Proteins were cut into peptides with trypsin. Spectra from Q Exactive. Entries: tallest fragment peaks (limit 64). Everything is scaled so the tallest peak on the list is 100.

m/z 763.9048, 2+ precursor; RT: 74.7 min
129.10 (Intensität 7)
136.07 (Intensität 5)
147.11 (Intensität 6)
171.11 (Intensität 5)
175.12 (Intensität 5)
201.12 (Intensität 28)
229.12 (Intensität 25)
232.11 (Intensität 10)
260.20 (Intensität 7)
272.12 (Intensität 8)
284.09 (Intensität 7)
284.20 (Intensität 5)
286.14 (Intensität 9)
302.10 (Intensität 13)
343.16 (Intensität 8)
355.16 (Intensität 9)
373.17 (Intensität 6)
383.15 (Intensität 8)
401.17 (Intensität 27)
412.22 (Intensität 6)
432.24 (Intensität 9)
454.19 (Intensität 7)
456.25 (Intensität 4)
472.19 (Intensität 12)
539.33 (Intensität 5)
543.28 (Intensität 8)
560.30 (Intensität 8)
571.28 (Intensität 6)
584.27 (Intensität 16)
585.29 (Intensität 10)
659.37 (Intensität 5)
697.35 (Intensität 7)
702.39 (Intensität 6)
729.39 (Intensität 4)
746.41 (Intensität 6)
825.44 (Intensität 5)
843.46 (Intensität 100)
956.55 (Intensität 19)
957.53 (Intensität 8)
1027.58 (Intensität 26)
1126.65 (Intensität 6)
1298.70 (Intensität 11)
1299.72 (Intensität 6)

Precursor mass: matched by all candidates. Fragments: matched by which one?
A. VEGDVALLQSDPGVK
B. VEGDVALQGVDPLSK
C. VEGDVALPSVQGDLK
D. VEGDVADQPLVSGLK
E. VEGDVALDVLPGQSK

C, peptide VEGDVALPSVQGDLK.

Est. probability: 99%
Peak annotations:
- 129.10: y1-H2O
- 147.11: y1
- 171.11: internal VA
- 201.12: a2
- 229.12: b2
- 260.20: y2
- 272.12: internal GDV
- 284.09: internal EGD-H2O
- 284.20: internal VAL
- 286.14: b3
- 302.10: internal EGD
- 343.16: internal GDVA
- 373.17: a4
- 383.15: b4-H2O
- 401.17: b4
- 432.24: y4
- 543.28: y5-NH3
- 560.30: y5
- 571.28: b6
- 584.27: internal PSVQGD
- 659.37: y6
- 729.39: y7-NH3
- 746.41: y7
- 825.44: y8-H2O
- 843.46: y8
- 956.55: y9
- 1027.58: y10
- 1126.65: y11
- 1298.70: y13